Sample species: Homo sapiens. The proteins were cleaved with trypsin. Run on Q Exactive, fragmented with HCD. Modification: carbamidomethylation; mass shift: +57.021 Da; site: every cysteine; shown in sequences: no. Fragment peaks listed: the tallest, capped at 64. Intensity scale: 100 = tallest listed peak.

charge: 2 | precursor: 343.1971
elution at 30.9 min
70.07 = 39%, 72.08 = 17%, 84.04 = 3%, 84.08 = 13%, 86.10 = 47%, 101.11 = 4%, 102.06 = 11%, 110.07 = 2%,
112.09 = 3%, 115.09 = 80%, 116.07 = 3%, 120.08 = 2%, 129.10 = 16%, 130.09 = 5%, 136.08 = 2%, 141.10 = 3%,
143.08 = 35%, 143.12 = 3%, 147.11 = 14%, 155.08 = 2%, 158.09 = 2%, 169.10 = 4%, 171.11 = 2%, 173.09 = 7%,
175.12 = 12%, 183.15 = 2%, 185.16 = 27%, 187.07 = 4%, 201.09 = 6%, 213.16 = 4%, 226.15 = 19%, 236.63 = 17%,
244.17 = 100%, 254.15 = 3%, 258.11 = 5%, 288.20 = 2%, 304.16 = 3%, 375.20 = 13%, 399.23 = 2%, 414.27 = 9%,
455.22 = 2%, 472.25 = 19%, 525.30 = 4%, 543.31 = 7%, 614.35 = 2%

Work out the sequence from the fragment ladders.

A precursor at m/z 343.1971 with charge 2+ means a neutral mass of 684.380 Da.

The y series goes from the C-terminus, and its starting value is water plus a proton (19.018):
y1 147.11: +128.09 = K
y2 244.17: +97.06 = P
y4 414.27: +170.10 = a gap consistent with A + V, or G + L/I
y5 543.31: +129.04 = E
y6 614.35: +71.04 = A
Step from the last y ion to MH+: 71.04 = A

That gives AAE[gap 170.10]PK; these steps do not settle the rest.

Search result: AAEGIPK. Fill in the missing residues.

170.10 Da is GI, whose residues add up to 170.106.
Total: 684.381 Da calculated, 684.380 Da from the precursor.

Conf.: very high
Matched peaks: y1 (147.11), y2 (244.17), y4 (414.27), y5 (543.31), y6 (614.35), b2 (143.08), y1-H2O (129.10), y1-NH3 (130.09), y2-H2O (226.15), y5-H2O (525.30), a2 (115.09), internal GI-CO (143.12), internal GI (171.11), internal AE-CO (173.09), internal EG (187.07), internal AE (201.09), internal AEG (258.11), imm(P) (70.07), imm(E-H2O) (84.04), imm(K-NH3) (84.08), imm(L/I) (86.10), imm(K) (101.11), imm(E) (102.06)